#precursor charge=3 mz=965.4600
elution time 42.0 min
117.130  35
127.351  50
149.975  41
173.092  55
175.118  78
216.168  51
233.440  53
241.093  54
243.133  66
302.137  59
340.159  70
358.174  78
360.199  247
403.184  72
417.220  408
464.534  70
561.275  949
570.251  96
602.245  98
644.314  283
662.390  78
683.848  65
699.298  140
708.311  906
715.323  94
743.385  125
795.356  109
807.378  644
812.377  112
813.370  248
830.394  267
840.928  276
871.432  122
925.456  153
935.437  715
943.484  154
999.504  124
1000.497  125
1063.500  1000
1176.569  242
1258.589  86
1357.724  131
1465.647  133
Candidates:
* ATANTEEIIEGNSVDSSIQQVM[Oxidation]GSGGQR, 0.90
Elemental formula: C115H192N36O49S | Monoisotopic mass: 2893.3360 Da | Explained intensity: 81% | Cleavages seen: 13 of 27 | Organism: Homo sapiens | Neutral mass: 2893.358 Da
Ion assignments:
117.130  35 <?>
127.351  50 <?>
149.975  41 <?>
173.092  55 <b2>
175.118  78 <y1>
216.168  51 <?>
233.440  53 <?>
241.093  54 <?>
243.133  66 <int. EI>
302.137  59 <int. SVD>
340.159  70 <b4-H2O>
358.174  78 <b4>
360.199  247 <y3>
403.184  72 <int. DSSI>
417.220  408 <y4>
464.534  70 <?>
561.275  949 <y6>
570.251  96 <b6-H2O>
602.245  98 <?>
644.314  283 <y7-CH4SO>
662.390  78 <?>
683.848  65 <?>
699.298  140 <b7-H2O>
708.311  906 <y7>
715.323  94 <?>
743.385  125 <y8-CH4SO>
795.356  109 <?>
807.378  644 <y8>
812.377  112 <b8-H2O>
813.370  248 <b8-NH3>
830.394  267 <b8>
840.928  276 <?>
871.432  122 <?>
925.456  153 <b9-H2O>
935.437  715 <y9>
943.484  154 <b9>
999.504  124 <y10-CH4SO>
1000.497  125 <?>
1063.500  1000 <y10>
1176.569  242 <y11>
1258.589  86 <?>
1357.724  131 <?>
1465.647  133 <?>

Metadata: The sample comes from Homo sapiens. Protease used: trypsin. MS/MS fragmentation: HCD.